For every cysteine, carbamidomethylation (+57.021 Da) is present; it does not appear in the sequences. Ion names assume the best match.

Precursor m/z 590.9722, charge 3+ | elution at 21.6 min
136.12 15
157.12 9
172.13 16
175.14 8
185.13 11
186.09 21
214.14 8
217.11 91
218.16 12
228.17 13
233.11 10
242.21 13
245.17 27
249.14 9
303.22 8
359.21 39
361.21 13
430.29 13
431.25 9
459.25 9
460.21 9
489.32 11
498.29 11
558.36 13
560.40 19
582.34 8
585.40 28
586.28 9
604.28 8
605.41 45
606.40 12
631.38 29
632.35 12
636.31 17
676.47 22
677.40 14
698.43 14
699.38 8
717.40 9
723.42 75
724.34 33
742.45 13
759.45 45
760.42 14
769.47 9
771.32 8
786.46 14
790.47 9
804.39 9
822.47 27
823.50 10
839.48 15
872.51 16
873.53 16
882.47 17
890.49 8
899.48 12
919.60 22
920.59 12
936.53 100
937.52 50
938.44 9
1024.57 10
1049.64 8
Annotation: {"y1-H2O": 157.12, "y1": 175.14, "y2": 303.22, "a4": 430.29, "y4": 560.40, "y5": 631.38, "y5 iso1": 632.35, "y6-NH3": 742.45, "y6": 759.45, "y6 iso1": 760.42, "b7": 786.46, "y7": 872.51, "b8": 899.48}
Peptide call: VEQTAEQIIQAEQQR
Chance of being right: 0.99
Also possible: none close
PTMs: none; Elemental formula: C73H123N23O28; Theoretical neutral mass: 1769.8908 Da; Bond coverage: 7 of 14; Protein's organism: Nitrosopumilus maritimus; Observed mass: 1769.895 Da; Residues the ladder does not order: V1-Q7, E12-Q13

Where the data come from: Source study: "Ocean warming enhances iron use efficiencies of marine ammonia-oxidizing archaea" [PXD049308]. Origin (species): Nitrosopumilus maritimus SCM1. Recorded for this sample: strain: SCM1; material: whole cells; medium: trace metal clean medium with 1 mM ammonia. Peptides were produced with trypsin as the protease. Mass spectrometer: Orbitrap Fusion. Fragment masses are of low resolution, good to about 0.5 m/z.